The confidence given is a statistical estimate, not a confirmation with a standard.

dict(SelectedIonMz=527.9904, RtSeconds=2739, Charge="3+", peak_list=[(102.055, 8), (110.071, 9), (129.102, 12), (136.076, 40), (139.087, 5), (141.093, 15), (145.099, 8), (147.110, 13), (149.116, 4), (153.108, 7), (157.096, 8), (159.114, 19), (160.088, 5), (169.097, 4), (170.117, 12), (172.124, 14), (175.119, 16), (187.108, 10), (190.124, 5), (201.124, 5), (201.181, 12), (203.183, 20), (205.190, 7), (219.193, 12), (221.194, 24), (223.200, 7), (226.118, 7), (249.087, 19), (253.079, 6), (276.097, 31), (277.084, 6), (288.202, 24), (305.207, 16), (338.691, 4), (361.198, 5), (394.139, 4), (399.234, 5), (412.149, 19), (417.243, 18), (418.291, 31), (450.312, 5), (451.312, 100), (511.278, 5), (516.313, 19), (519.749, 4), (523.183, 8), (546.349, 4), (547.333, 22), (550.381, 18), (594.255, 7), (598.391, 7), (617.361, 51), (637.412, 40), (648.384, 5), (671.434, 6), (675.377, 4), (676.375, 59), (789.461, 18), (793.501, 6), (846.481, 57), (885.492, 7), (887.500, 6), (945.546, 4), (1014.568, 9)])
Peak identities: 451.312 y1 +K[iTRAQ8plex]; 550.381 y2 +V; 637.412 y3 +S; 793.501 y5 +GV; 418.291 b1 +[iTRAQ8plex]-L; 547.333 b2 +E; 676.375 b3 +E; 789.461 b4 +L; 846.481 b5 +G; 945.546 b6 +V; 1014.568 b7-H2O; 648.384 a3; 102.055 imm(E); 305.207 whole tag
Possible peptides:
#1 [iTRAQ8plex]-LEELGVSVK[iTRAQ8plex], probability 99%
Mods: an iTRAQ 8-plex tag on the N-terminus and an iTRAQ 8-plex tag on K9
Chemical formula: C57[13C]14H124N16[15N]2O21
Theoretical neutral mass: 1580.9599 Da
Precursor error: -6.6 ppm
Bond coverage: 8 of 8
Measured neutral mass: 1580.949 Da

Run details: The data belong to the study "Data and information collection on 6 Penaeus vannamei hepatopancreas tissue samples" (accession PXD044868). The sample analysed here came from Penaeus vannamei. Sample conditions: material: hepatopancreas; treatment: white spot syndrome virus infection; time: 12 h post infection. Protein cleavage by trypsin. The mass spectrometer was Q Exactive HF.